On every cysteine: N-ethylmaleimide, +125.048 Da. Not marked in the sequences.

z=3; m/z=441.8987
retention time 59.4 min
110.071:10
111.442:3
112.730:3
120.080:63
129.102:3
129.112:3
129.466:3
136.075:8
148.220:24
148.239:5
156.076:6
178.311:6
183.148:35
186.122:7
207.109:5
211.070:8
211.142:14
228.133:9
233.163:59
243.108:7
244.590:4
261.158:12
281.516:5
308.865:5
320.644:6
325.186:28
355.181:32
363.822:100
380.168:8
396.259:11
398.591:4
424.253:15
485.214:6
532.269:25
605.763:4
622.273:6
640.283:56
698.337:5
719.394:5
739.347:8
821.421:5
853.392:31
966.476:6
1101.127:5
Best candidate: FLPINVPYHSH (99%)
Mods: none
Formula: C64H90N16O15
Calculated mass: 1322.6772 Da
Precursor mass error: -2.2 ppm
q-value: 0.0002
Specificity: one end was not made by the enzyme
Order not fixed by the main ion series: F1-L2, P7-Y8
Interpreted peaks:
* 110.071 = immonium H
* 120.080 = immonium F
* 136.075 = immonium Y
* 156.076 = y(1)+
* 183.148 = int LP-CO
* 211.142 = int LP
* 228.133 = int IN
* 233.163 = a(2)+
* 243.108 = y(2)+
* 261.158 = b(2)+
* 320.644 = y(5)++
* 325.186 = int PIN
* 355.181 = y(9)+++
* 380.168 = y(3)+
* 424.253 = int PINV
* 485.214 = int PYHS
* 532.269 = y(9)++
* 622.273 = y(5)-H2O+
* 640.283 = y(5)+
* 739.347 = y(6)+
* 853.392 = y(7)+
* 966.476 = y(8)+

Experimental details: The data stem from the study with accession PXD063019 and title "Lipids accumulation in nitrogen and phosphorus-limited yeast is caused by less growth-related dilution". Species in the dataset: Yarrowia lipolytica and Rhodotorula toruloides. Sample details: strain: IFO0880; material: cells; method: label-free data-dependent acquisition, Orbitrap Fusion Lumos. Peptides were generated by digestion with trypsin. MS2 fragmentation method: HCD.